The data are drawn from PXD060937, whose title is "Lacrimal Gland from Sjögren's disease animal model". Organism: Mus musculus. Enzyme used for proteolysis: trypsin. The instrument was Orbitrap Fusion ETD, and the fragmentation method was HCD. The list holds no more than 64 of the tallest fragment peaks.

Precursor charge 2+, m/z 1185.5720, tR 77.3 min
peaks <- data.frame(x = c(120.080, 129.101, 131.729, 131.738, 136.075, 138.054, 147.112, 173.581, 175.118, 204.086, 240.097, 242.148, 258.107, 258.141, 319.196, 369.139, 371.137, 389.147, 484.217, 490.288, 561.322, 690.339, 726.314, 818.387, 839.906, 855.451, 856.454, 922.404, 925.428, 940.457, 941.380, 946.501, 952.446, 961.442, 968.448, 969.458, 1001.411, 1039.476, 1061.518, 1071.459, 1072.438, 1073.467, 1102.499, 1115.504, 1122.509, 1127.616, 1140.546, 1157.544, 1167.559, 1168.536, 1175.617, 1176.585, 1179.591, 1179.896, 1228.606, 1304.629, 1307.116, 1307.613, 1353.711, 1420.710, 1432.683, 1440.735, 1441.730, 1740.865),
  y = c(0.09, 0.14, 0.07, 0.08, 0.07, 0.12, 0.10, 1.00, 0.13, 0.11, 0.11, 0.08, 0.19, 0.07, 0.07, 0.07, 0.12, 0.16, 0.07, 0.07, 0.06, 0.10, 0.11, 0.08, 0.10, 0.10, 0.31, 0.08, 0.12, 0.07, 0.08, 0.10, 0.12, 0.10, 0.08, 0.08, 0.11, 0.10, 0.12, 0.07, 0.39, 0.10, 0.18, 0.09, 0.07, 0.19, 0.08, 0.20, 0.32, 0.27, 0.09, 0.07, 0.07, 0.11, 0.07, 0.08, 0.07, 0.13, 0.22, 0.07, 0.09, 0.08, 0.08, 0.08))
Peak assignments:
* 147.112 = y1
* 490.288 = y4
* 561.322 = y5
* 1127.616 = y10
* 1353.711 = y12
* 1440.735 = y13
* 1740.865 = y16
* 258.107 = b2
* 389.147 = b3
* 129.101 = y1-H2O
* 258.141 = y2-H2O
* 240.097 = b2-H2O
* 371.137 = b3-H2O
* 484.217 = b4-H2O
* 1176.585 = precursor-H2O++
* 1441.730 = y13 13C
Best hit: EQMIQGQDSPEPDQLLATLEK
Conf.: 0.90
Also possible: none
Theoretical neutral mass: 2369.1421 Da
Matched intensity: 22%
Backbone bonds with an ion: 9 of 20
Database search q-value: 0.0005
Source protein: Serine/threonine-protein phosphatase 6 regulatory subunit 1 (Ppp6r1, Q7TSI3)
Position in protein: 224-244
Species: Mus musculus
Order taken from the database: E1-Q2, I4-Q5, G6-D8, P10-E11, P12-L16, T18-E20